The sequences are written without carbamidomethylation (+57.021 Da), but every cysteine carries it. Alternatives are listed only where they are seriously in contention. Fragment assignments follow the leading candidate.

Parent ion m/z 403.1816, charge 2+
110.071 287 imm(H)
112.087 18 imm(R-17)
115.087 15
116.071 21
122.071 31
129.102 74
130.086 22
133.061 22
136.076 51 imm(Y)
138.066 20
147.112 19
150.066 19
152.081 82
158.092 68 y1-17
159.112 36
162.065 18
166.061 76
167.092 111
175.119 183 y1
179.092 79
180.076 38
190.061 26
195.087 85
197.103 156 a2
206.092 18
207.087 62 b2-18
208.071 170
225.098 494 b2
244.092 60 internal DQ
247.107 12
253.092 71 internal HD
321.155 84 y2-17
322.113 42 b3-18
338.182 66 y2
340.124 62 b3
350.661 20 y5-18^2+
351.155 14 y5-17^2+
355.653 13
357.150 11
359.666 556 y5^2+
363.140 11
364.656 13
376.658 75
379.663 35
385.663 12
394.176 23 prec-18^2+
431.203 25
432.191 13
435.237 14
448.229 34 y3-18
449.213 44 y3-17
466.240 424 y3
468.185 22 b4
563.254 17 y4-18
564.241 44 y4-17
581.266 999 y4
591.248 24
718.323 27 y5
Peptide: SHDQYR, 0.99
Modifications: none; Intensity explained: 76%; Bond coverage: 5 of 5; Precursor neutral mass: 804.349 Da; Residues the ladder does not order: none

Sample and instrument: The analysed material came from Homo sapiens. Which fragmentation method? HCD.